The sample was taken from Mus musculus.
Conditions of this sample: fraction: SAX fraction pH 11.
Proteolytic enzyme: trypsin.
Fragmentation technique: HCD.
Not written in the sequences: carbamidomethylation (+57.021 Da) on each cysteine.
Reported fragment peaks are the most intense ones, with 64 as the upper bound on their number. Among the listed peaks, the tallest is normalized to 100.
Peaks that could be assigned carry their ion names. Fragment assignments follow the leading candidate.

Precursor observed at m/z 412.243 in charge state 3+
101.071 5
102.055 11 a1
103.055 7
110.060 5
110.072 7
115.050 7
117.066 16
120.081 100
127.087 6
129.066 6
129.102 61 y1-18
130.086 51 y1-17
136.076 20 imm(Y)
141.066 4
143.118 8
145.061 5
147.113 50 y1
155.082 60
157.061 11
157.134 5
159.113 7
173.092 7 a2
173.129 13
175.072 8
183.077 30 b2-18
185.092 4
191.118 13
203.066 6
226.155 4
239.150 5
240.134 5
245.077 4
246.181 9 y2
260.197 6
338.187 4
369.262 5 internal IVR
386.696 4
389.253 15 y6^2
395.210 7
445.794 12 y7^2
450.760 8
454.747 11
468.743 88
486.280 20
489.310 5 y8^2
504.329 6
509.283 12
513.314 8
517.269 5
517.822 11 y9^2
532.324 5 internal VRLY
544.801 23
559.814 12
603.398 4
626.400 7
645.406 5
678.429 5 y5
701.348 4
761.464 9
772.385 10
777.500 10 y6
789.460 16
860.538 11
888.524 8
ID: EAGSIVRLYVK (0.99)
Modified residues: none
Chemical formula: C56H95N15O16
Cleavages seen: 7 of 10
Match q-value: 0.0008
Taxon: Mus musculus
Order not fixed by the main ion series: E1-A2, R7-Y9